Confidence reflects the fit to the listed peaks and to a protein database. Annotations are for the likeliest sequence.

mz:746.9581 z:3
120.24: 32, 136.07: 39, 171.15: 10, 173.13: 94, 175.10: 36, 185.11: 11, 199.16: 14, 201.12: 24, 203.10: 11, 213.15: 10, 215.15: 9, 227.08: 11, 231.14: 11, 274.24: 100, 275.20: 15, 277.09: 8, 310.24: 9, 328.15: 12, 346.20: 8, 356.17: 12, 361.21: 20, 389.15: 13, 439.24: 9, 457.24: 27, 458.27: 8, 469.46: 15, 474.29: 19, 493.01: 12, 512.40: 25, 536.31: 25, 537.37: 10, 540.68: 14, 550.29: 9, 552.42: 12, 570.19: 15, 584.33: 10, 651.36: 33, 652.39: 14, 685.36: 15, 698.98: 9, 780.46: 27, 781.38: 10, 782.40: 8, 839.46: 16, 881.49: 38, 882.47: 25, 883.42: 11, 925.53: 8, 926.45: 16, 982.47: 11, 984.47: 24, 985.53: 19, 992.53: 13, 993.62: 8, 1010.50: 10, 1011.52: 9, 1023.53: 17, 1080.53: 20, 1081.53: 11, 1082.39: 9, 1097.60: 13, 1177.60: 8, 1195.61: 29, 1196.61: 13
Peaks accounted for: [(120.24, "imm(F)"), (171.15, "a2"), (175.10, "y1"), (199.16, "b2"), (274.24, "y2"), (310.24, "b3-H2O"), (328.15, "b3"), (389.15, "y3"), (439.24, "b4-H2O"), (457.24, "b4"), (458.27, "b4 13C"), (493.01, "b9-H3PO4++"), (536.31, "y4"), (537.37, "y4 13C"), (651.36, "y5"), (652.39, "y5 13C"), (685.36, "b6"), (780.46, "y6"), (781.38, "y6 13C"), (881.49, "y7"), (882.47, "y7 13C"), (1010.50, "y8")]
Proposed peptide: TPEELDDS(+79.97)DFETEDFDVR
Confidence in the match: 99%
PTMs: phosphorylation on S8
Calculated monoisotopic mass: 2237.8525 Da
Cleavages seen: 12 of 17

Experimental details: Species: Mus musculus. Instrument for these spectra: Orbitrap Fusion Lumos. Fragments were measured at unit resolution, so match them within 0.5 m/z.